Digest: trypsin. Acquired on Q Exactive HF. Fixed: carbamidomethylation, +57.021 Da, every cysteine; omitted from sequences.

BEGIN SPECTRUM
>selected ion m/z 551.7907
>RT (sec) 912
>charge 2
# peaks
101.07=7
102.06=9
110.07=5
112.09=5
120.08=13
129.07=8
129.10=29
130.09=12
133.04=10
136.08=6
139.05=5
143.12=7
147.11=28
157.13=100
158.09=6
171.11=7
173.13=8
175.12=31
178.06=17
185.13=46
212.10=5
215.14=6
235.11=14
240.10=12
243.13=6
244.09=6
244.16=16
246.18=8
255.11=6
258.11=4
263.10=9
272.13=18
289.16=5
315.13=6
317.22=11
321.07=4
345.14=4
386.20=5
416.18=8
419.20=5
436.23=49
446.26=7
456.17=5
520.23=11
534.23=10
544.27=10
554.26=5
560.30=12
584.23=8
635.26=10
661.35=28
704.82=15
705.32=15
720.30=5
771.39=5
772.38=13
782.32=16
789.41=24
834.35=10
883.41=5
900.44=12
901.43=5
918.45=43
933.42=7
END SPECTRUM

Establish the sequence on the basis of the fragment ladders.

The precursor ion (m/z 551.7907, charge 2+) has a neutral mass of 1101.567 Da.

Reading the y ions from the C-terminus, with water plus a proton (19.018) as the start:
y1 147.11: +128.09 = K
y2 246.18: +99.07 = V
y3 317.22: +71.04 = A
y4 446.26: +129.04 = E
y5 560.30: +114.04 = N
y6 661.35: +101.05 = T
y7 789.41: +128.06 = Q
y8 918.45: +129.04 = E
From the last y ion to the intact peptide (MH+): 184.12 = maybe A + L/I; order not shown

Together the steps give <184.12>EQTNEAVK, with each open stretch written as its mass.

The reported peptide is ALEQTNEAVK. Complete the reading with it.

184.12 = AL (calculated 184.121)
Total: 1101.567 Da calculated, 1101.567 Da from the precursor.

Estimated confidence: 0.99
Ion assignments: imm Q (101.07) | imm E (102.06) | y1-H2O (129.10) | y1-NH3 (130.09) | internal AV-CO (143.12) | y1 (147.11) | a2 (157.13) | internal AV (171.11) | b2 (185.13) | internal LE-CO (215.14) | internal EQ-H2O (240.10) | internal LE (243.13) | internal NE (244.09) | y2 (246.18) | internal EQ (258.11) | internal NEA (315.13) | y3 (317.22) | internal TNE (345.14) | y7-H2O++ (386.20) | internal TNEA (416.18) | y4 (446.26) | y5 (560.30) | y6 (661.35) | y7-H2O (771.39) | y7-NH3 (772.38) | y7 (789.41) | y8-H2O (900.44) | y8-NH3 (901.43) | y8 (918.45)